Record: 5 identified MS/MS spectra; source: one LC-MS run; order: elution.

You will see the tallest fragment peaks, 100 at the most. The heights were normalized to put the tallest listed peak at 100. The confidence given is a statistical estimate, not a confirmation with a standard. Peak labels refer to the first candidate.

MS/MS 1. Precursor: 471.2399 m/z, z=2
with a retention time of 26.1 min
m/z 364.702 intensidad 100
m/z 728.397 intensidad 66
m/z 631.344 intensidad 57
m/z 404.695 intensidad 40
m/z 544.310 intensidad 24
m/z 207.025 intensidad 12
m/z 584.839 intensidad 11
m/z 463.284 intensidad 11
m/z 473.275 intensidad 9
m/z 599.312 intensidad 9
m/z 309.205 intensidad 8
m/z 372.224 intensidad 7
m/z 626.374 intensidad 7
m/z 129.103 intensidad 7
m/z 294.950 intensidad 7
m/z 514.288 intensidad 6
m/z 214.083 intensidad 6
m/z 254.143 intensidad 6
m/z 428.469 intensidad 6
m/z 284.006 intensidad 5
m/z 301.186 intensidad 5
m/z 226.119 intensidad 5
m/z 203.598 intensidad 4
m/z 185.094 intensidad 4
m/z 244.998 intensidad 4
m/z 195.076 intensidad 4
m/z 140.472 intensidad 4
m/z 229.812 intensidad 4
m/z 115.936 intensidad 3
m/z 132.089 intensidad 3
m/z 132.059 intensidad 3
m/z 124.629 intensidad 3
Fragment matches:
y3: 301.186
y4: 372.224
y5: 473.275
y6: 544.310
y7: 631.344
y8: 728.397
y8++: 364.702
b2: 214.083
y1-H2O: 129.103
PS internal: 185.094
AGP internal: 226.119
Top candidate: [+42.0106]-GNPSATAGPK (near certain)
Theoretical neutral mass: 940.4614 Da | Intensity explained: 64% | Organism: Homo sapiens | Precursor neutral mass: 940.465 Da | Order not shown by the fragments: G1-N2, G8-K10

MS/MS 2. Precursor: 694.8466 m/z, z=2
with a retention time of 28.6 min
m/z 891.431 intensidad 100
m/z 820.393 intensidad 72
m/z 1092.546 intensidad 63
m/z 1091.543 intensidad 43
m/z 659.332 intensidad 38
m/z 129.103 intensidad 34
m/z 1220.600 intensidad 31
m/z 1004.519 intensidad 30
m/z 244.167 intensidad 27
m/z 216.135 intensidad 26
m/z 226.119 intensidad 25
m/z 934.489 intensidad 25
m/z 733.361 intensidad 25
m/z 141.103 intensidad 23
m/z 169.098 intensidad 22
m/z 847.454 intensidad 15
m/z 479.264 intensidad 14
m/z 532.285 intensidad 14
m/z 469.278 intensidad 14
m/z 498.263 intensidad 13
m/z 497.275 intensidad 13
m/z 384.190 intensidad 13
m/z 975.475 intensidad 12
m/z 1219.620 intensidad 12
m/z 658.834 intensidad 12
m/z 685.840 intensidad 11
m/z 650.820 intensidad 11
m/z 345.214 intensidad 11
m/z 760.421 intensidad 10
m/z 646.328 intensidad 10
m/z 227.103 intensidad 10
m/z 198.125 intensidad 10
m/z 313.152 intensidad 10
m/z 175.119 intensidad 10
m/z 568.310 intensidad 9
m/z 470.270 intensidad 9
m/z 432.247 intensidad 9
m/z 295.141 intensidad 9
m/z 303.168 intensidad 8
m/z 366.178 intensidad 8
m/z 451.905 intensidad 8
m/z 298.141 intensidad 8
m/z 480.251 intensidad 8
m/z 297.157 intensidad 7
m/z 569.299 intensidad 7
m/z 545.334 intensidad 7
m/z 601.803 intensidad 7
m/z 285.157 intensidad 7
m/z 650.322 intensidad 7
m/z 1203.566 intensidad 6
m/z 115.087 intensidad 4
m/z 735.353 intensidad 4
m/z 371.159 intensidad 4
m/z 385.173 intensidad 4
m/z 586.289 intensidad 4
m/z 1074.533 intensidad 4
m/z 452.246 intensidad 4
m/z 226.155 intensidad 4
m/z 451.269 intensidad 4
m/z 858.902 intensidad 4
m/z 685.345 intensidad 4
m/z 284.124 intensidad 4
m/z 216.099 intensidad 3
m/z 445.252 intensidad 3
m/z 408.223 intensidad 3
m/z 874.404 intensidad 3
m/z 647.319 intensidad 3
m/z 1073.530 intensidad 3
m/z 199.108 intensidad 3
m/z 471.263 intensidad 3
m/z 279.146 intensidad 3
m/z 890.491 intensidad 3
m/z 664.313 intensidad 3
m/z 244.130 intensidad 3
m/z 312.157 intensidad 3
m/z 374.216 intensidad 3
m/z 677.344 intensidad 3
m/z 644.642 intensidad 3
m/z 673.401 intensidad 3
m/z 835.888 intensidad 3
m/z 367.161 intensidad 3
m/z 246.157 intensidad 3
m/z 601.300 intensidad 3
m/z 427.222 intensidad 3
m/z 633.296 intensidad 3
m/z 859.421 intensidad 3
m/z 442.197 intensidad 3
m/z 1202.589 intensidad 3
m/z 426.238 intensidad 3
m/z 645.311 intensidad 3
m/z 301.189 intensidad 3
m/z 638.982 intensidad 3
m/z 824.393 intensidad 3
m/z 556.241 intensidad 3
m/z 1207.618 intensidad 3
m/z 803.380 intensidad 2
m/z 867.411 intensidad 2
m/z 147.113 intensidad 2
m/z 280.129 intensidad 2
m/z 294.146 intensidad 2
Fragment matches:
y1: 175.119
y2: 246.157
y3: 374.216
y4: 445.252
y5: 532.285
y6: 646.328
y7: 733.361
y8: 820.393
y9: 891.431
y10: 1004.519
y11: 1091.543
y13++: 658.834
b2: 169.098
b3: 297.157
b4: 384.190
b5: 497.275
b6: 568.310
y9-NH3: 874.404
y11-H2O: 1073.530
y12-NH3: 1202.589
y12-H2O++: 601.300
y13-NH3++: 650.322
b3-H2O: 279.146
b3-NH3: 280.129
b4-H2O: 366.178
b4-NH3: 367.161
b5-H2O: 479.264
b5-NH3: 480.251
a2: 141.103
a5: 469.278
precursor-H2O++: 685.345
precursor-NH3++: 685.840
PQ-CO internal: 198.125
QS internal: 216.099
PQ internal: 226.119
PQS-H2O internal: 295.141
PQS internal: 313.152
PQSL internal: 426.238
y12-H2O++ 13C: 601.803
y13-NH3++ 13C: 650.820
y13++ 13C: 659.332
y11-H2O 13C: 1074.533
y11 13C: 1092.546
Top candidate: APQSLASSNSAQAR isolated at M+1 (very likely)
Theoretical neutral mass: 1386.6852 Da | Intensity explained: 63% | Organism: Homo sapiens | Precursor neutral mass: 1387.679 Da (M+1 peak) | Order not shown by the fragments: none

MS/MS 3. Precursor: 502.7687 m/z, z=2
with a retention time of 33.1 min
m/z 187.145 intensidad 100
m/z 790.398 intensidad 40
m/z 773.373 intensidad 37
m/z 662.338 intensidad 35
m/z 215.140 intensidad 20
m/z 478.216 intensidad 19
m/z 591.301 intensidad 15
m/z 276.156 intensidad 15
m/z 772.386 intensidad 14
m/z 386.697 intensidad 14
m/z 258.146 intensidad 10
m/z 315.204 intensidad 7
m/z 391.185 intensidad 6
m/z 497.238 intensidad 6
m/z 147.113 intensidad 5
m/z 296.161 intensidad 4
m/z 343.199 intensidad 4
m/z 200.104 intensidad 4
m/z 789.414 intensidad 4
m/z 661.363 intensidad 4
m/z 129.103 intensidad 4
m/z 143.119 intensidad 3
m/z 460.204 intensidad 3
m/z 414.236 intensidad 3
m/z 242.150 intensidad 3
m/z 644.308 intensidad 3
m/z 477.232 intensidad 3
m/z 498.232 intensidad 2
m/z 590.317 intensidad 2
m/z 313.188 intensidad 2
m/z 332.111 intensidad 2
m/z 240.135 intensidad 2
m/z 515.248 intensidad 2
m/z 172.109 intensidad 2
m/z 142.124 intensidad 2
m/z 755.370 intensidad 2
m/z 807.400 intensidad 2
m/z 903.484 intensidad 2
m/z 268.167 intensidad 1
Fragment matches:
y1: 147.113
y2: 276.156
y3: 391.185
y4: 478.216
y5: 591.301
y6: 662.338
y7: 790.398
y8: 903.484
b2: 215.140
b3: 343.199
b4: 414.236
y1-H2O: 129.103
y2-H2O: 258.146
y4-H2O: 460.204
y7-H2O: 772.386
y7-NH3: 773.373
y7-H2O++: 386.697
a2: 187.145
a3: 315.204
QA-CO internal: 172.109
QA internal: 200.104
LQ internal: 242.150
LQA internal: 313.188
SN[+0.9840]E internal: 332.111
Top candidate: TLQALSN[+0.9840]EK (near certain)
Theoretical neutral mass: 1003.5186 Da | Intensity explained: 90% | Organism: Homo sapiens | Precursor neutral mass: 1003.523 Da | Order not shown by the fragments: none

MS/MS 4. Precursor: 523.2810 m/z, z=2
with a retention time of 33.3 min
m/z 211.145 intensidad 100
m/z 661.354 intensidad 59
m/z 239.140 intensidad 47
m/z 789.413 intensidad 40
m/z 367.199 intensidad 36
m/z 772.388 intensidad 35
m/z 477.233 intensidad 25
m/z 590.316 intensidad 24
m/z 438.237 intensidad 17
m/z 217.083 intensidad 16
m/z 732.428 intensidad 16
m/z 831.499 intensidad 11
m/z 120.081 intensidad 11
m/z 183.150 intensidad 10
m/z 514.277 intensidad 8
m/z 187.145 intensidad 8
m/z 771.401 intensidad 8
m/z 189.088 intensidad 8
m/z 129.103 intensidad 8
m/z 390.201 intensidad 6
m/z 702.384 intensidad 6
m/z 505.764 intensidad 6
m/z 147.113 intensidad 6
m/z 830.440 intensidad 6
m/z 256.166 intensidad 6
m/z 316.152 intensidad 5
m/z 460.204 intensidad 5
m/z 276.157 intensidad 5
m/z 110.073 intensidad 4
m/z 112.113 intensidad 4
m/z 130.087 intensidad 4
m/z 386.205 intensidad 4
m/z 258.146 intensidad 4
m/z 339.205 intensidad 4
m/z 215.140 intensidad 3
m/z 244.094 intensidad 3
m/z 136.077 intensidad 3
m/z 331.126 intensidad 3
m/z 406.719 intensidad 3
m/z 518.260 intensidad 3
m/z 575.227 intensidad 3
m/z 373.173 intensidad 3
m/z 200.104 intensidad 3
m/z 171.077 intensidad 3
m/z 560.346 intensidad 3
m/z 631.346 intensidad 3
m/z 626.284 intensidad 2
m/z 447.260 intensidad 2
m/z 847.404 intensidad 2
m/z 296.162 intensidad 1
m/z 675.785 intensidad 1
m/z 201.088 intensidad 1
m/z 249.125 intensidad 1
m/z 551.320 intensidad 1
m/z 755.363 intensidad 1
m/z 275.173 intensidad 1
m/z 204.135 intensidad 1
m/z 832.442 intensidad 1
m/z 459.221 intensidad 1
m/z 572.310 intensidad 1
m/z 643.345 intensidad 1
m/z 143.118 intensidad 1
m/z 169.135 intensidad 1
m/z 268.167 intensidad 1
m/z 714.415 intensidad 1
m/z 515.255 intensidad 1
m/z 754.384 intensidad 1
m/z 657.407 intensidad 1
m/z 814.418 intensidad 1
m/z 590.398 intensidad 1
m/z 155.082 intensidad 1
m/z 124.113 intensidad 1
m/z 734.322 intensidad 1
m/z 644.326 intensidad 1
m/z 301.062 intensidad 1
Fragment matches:
y1: 147.113
y2: 276.157
y3: 390.201
y4: 477.233
y5: 590.316
y6: 661.354
y7: 789.413
y1-H2O: 129.103
y1-NH3: 130.087
y2-H2O: 258.146
y3-NH3: 373.173
y4-H2O: 459.221
y4-NH3: 460.204
y5-H2O: 572.310
y6-H2O: 643.345
y6-NH3: 644.326
y7-H2O: 771.401
y7-NH3: 772.388
y7-H2O++: 386.205
b2-H2O: 239.140
b3-H2O: 367.199
b4-H2O: 438.237
b5-H2O: 551.320
precursor-H2O++: 514.277
QA internal: 200.104
NE internal: 244.094
SNE internal: 331.126
Top candidate: [+42.0106]-TLQALSNEK (near certain)
Theoretical neutral mass: 1044.5451 Da | Intensity explained: 57% | Organism: Homo sapiens | Precursor neutral mass: 1044.547 Da | Order not shown by the fragments: T1-L2

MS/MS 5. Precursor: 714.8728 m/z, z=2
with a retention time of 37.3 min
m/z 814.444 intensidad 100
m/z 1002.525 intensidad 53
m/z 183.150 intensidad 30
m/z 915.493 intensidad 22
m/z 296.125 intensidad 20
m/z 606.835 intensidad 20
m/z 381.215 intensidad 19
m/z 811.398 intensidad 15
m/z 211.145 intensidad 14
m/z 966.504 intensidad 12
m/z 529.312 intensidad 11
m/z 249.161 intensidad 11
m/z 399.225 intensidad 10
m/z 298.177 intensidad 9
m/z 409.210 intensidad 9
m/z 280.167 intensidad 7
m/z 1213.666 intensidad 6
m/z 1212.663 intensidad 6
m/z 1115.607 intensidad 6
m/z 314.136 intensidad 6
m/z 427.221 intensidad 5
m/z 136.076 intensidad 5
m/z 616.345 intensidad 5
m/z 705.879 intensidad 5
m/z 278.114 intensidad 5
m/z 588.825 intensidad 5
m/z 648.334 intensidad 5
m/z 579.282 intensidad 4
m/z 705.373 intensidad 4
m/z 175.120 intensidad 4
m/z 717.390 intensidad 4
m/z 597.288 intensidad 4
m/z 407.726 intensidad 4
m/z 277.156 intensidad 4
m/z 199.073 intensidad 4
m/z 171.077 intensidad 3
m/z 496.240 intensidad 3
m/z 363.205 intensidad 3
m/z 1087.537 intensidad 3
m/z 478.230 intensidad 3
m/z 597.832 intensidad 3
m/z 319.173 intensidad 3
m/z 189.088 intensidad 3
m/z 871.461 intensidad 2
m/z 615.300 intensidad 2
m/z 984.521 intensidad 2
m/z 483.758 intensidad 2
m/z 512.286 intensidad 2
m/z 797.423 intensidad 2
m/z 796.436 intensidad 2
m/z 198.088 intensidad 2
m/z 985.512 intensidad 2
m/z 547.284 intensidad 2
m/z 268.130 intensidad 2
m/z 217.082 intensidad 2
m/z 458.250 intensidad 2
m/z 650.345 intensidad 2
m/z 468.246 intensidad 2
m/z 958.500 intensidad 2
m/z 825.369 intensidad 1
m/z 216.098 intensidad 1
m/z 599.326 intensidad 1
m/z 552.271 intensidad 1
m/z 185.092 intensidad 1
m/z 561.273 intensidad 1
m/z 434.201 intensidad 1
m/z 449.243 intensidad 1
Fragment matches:
y1: 175.120
y5: 529.312
y6: 616.345
y7: 717.390
y8: 814.444
y8++: 407.726
y9: 915.493
y9++: 458.250
y10: 1002.525
y11: 1115.607
y12: 1212.663
y12++: 606.835
y13++: 650.345
b2: 217.082
b3: 314.136
b4: 427.221
b6: 615.300
y5-NH3: 512.286
y8-H2O: 796.436
y8-NH3: 797.423
y9-H2O++: 449.243
y10-H2O: 984.521
y12-H2O++: 597.832
b2-H2O: 199.073
b3-H2O: 296.125
b4-H2O: 409.210
b5-H2O: 496.240
b6-H2O: 597.288
a2: 189.088
a4: 399.225
PI-CO internal: 183.150
SP internal: 185.092
PI internal: 211.145
SPI-H2O internal: 280.167
SPI internal: 298.177
y12 13C: 1213.666
Top candidate: Q[+0.9840]SPISTPTSPGSLR (near certain)
Theoretical neutral mass: 1427.7256 Da | Intensity explained: 75% | Organism: Homo sapiens | Precursor neutral mass: 1427.731 Da | Order not shown by the fragments: P10-L13

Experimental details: Organism of origin: Homo sapiens. Cleaved with trypsin. Fragment ions were generated by HCD.